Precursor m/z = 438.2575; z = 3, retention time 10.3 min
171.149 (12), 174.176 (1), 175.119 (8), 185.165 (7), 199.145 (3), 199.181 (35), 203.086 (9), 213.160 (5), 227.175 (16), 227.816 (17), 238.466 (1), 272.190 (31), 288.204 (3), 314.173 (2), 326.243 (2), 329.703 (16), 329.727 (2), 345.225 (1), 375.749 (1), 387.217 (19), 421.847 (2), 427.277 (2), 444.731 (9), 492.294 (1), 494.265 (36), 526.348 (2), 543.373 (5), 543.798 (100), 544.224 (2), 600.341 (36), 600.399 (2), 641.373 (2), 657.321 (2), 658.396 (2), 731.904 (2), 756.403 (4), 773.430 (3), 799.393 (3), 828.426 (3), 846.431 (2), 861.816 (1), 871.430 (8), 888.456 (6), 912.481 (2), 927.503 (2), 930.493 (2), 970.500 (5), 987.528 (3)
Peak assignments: 175.119 y1 +R; 288.204 y2 +L; 543.373 y4 +VR; 272.190 y4 2+; 658.396 y5 +D; 329.703 y5 2+; 773.430 y6 +D; 387.217 y6 2+; 888.456 y7 +D; 444.731 y7 2+; 987.528 y8 +V; 494.265 y8 2+; 543.798 y9 2+ +V; 600.341 y10 2+ +L; 227.175 b2 +IL; 326.243 b3 +V; 427.277 y3-NH3; 526.348 y4-NH3; 641.373 y5-NH3; 756.403 y6-NH3; 871.430 y7-NH3; 970.500 y8-NH3; 199.181 a2; 171.149 int(VV-CO); 185.165 int(LV-CO); 199.145 int(VV); 213.160 int(LV); 314.173 int(VVD)
Candidate sequences:
1) ILVVDDDVRLR, firm
Chemical formula: C57H101N17O18 | Theoretical neutral mass: 1311.7510 Da | Precursor mass error: -0.3 ppm | Explained intensity: 87% | Bond coverage: 9 of 10 | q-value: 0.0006 | Observed mass: 1311.751 Da | Stretches of unproven order: V8-R9

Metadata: Protease for the digest: trypsin. The measurements were made on Orbitrap Exploris 240.